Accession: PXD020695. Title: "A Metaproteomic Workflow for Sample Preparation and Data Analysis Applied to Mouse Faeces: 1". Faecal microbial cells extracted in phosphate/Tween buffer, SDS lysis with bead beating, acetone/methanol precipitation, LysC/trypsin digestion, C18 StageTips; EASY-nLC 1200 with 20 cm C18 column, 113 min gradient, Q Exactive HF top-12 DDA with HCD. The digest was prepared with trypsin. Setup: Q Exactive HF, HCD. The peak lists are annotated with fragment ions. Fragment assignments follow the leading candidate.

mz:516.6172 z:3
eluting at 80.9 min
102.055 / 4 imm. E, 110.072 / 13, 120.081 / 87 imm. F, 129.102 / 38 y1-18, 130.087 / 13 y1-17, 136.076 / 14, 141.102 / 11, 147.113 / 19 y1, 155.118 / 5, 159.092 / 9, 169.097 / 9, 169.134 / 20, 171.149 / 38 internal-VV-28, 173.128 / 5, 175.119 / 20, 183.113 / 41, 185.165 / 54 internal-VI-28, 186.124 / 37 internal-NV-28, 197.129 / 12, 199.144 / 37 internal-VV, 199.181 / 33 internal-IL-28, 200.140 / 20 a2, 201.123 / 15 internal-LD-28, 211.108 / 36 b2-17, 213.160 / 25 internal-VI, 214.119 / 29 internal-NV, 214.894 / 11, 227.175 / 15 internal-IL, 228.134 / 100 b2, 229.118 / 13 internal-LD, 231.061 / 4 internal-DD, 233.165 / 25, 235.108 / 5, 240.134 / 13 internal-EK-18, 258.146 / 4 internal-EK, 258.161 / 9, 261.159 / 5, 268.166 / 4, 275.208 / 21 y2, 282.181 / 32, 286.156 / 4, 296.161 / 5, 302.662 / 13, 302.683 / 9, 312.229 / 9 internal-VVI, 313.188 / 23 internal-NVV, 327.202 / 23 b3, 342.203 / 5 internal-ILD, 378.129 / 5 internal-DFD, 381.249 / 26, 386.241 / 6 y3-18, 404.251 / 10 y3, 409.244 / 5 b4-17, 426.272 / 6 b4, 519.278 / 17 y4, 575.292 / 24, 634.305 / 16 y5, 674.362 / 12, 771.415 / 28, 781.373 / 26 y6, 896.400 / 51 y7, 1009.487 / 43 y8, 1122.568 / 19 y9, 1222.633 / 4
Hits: {"LNVVILDFDDEKK": "99%"}
PTMs: none; Molecular formula: C70H114N16O23; Precursor error: +3.5 ppm; Intensity explained: 71%; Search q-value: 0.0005; Order not fixed by the main ion series: L1-N2